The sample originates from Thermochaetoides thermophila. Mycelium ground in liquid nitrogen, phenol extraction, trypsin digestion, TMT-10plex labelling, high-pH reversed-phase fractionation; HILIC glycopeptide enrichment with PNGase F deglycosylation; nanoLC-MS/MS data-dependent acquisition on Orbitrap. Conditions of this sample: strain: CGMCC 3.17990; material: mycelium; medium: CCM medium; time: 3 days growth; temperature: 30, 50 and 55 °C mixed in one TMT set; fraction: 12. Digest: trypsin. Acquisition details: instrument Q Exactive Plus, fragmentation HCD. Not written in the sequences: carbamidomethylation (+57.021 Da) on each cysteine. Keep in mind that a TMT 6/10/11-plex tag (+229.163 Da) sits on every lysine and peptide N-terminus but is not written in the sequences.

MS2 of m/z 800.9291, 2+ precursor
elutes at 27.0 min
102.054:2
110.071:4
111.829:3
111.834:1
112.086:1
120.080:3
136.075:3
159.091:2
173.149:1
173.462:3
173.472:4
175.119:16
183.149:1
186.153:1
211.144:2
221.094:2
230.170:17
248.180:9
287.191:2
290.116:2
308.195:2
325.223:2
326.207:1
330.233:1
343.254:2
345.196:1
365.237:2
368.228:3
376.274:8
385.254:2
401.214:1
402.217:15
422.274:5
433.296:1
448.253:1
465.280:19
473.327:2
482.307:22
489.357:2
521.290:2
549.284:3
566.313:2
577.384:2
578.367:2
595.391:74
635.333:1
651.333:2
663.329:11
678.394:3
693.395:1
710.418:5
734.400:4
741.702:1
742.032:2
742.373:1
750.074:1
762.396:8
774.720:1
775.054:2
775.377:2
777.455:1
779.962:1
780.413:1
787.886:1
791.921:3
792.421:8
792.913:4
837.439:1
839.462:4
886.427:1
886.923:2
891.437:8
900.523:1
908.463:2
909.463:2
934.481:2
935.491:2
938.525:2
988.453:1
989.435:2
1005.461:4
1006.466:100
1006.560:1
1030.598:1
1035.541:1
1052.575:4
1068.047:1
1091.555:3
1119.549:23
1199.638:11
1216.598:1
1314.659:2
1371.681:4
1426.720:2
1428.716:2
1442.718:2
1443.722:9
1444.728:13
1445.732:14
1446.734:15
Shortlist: {"GDFNVEDIPPLR": "99%"}
Modifications: only the fixed ones
Formula: C69[13C]4H114N17[15N]O22
Calculated monoisotopic mass: 1599.8460 Da
Mass error: -1.4 ppm
Backbone bonds with an ion: 10 of 11
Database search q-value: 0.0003
Source protein: Putative ribosomal protein (CTHT_0062380, G0SE45)
Residues: 144-155
Protein's organism: Chaetomium thermophilum
Neutral mass: 1599.844 Da
Assignments: b7 = 1006.47; y5 = 595.39; b8 = 1119.55; y4 = 482.31; y4-NH3 = 465.28; intact tag = 230.17; y1 = 175.12; b2 = 402.22; b4 = 663.33; y10 = 1199.64; prec-NH3^2 = 792.42; b6 = 891.44; b5 = 762.40; y6 = 710.42; y9 = 1052.58; a5 = 734.40; y7 = 839.46; b3 = 549.28; prec-H2O^2 = 791.92; a8 = 1091.56; y3-NH3 = 368.23; imm(F) = 120.08; b7-NH3 = 989.44; y11 = 1314.66; y8 = 938.53; y3 = 385.25; b1 = 287.19; int. IP = 211.14; a3 = 521.29; y5-NH3 = 578.37; int. IPP = 308.20; imm(E) = 102.05; y9-NH3 = 1035.54; int. IP-CO = 183.15; a4 = 635.33; b7-H2O = 988.45; y6-NH3 = 693.40; b9 = 1216.60; imm(R-NH3) = 112.09